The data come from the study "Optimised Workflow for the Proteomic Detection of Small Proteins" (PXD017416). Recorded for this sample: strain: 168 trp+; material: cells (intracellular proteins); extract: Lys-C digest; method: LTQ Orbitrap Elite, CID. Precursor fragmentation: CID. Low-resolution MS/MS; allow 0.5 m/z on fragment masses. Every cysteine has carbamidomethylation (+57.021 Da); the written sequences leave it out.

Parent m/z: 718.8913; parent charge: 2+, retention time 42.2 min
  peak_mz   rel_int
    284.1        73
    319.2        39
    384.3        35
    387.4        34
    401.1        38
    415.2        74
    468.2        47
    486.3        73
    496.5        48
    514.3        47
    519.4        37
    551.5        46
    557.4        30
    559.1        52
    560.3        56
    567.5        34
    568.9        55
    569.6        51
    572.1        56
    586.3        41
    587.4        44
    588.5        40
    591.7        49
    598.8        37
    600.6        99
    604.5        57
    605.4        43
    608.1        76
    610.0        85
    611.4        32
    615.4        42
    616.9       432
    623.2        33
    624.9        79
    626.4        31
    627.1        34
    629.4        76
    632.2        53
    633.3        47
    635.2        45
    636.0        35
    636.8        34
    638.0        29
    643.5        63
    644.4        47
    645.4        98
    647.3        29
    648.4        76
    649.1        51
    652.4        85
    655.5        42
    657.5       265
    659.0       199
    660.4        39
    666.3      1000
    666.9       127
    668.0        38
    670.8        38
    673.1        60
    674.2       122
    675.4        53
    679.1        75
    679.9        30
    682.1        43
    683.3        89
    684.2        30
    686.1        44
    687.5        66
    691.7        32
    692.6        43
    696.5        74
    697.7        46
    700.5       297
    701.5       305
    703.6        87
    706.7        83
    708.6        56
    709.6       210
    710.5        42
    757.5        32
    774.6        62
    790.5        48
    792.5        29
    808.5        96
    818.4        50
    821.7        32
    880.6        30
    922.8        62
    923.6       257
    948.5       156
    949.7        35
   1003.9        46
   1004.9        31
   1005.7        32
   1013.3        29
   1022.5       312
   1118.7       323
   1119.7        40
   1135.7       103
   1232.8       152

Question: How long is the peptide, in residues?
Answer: Its length is 13 residues.

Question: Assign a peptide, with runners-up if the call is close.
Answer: STIIVDYRGLNVS
Probability: 0.99
Not ruled out: none in contention

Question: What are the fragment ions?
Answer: y3 = 319.2; y6 = 645.4; y7 = 808.5; y8 = 923.6; y9 = 1022.5; y10 = 1135.7; b6 = 629.4; b7 = 792.5; b8 = 948.5; b9 = 1005.7; b10 = 1118.7; b11 = 1232.8; b11 2+ = 616.9; y7-H2O = 790.5; b3-H2O = 284.1; b5-H2O = 496.5; b6-H2O = 611.4; b12 2+ or y12-H2O 2+ = 666.3; b8 iso1 = 949.7; b10 iso1 = 1119.7

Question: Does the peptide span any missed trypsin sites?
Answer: Cleavage was missed after R8, for a total of 1.

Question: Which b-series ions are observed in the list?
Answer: b6, b7, b8, b9, b10 and b11.

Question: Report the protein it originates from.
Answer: Large ribosomal subunit protein uL10 (rplJ, P42923), residues 24 to 36.